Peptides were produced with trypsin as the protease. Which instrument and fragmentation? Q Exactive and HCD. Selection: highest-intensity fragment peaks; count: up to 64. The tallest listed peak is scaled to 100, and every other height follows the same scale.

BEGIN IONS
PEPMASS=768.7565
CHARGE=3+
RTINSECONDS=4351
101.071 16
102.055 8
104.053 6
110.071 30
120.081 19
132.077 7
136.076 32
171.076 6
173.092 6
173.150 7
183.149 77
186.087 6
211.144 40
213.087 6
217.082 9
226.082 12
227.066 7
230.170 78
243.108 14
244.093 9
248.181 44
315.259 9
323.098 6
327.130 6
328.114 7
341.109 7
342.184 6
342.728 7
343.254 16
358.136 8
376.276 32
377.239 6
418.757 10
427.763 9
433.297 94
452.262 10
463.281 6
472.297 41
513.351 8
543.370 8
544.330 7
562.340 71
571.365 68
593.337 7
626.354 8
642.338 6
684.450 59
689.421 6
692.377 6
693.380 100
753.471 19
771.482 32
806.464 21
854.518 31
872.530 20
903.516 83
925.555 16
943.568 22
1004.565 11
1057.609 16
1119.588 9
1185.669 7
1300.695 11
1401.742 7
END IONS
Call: [TMT6plex]-LEVLSTANQDTPIMEGK[TMT6plex] (99%)
Mass error: +1.2 ppm
Matched intensity: 80%
Backbone bonds with an ion: 16 of 16
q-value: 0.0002
Order not fixed by the main ion series: none
Fragment ions: 376.28: y1 | 433.30: y2 | 562.34: y3 | 693.38: y4 | 806.46: y5 | 903.52: y6 | 452.26: y6^2+ | 1004.57: y7 | 1119.59: y8 | 343.25: b1 | 472.30: b2 | 571.37: b3 | 684.45: b4 | 771.48: b5 | 872.53: b6 | 943.57: b7 | 1057.61: b8 | 1185.67: b9 | 1300.70: b10 | 1401.74: b11 | 544.33: y3-H2O | 753.47: b5-H2O | 854.52: b6-H2O | 925.56: b7-H2O | 315.26: a1 | 543.37: a3 | 173.09: int(TA) | 183.15: int(PI-CO) | 186.09: int(AN) | 211.14: int(PI) | 217.08: int(DT) | 243.11: int(NQ) | 244.09: int(QD) | 342.18: int(PIM) | 358.14: int(NQD) | 101.07: Q immonium | 102.06: E immonium | 104.05: M immonium | 230.17: cleaved tag